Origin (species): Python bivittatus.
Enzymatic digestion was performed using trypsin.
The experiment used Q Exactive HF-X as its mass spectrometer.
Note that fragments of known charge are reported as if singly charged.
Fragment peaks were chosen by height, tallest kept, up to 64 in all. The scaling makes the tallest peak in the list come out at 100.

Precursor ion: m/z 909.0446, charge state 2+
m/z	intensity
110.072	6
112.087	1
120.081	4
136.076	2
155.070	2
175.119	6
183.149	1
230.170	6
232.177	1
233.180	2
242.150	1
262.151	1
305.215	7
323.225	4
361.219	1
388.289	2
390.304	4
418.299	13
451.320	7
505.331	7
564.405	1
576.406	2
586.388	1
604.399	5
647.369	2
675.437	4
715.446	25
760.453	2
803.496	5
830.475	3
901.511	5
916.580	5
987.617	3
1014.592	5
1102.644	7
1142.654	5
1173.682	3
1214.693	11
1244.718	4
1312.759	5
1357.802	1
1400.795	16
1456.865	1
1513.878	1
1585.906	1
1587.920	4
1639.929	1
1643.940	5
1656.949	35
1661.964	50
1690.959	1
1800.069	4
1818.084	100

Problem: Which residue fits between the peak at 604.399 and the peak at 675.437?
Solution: Here the gap is 71.038, a match for alanine (A) with its residue mass of 71.037.

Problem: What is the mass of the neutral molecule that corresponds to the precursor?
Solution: 1816.075 Da [(m/z − 1.00728) × 2].

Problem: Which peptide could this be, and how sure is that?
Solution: (tmtpro)-LSVAQLADAALVVSR
How sure: secure, 99%
Next best: -

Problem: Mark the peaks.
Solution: 112.087 -> imm(R-17), 175.119 -> y1, 262.151 -> y2, 305.215 -> intact tag, 361.219 -> y3, 390.304 -> a1, 418.299 -> b1, 505.331 -> b2, 576.406 -> a3, 586.388 -> b3-18, 604.399 -> b3, 675.437 -> b4, 715.446 -> y7, 803.496 -> b5, 830.475 -> y8, 901.511 -> y9, 916.580 -> b6, 987.617 -> b7, 1014.592 -> y10, 1102.644 -> b8, 1142.654 -> y11, 1173.682 -> b9, 1244.718 -> b10, 1312.759 -> y13, 1357.802 -> b11, 1456.865 -> b12

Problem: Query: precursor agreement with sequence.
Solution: Expected m/z 909.0444; deviation +0.2 ppm.

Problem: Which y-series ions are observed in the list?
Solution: y1, y2, y3, y7, y8, y9, y10, y11 and y13.

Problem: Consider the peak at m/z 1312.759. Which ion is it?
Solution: Assignment for m/z 1312.759: y13, i.e. the last 13 residues (VAQLADAALVVSR), charge 1+.

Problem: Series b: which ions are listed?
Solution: b1, b2, b3, b4, b5, b6, b7, b8, b9, b10, b11 and b12.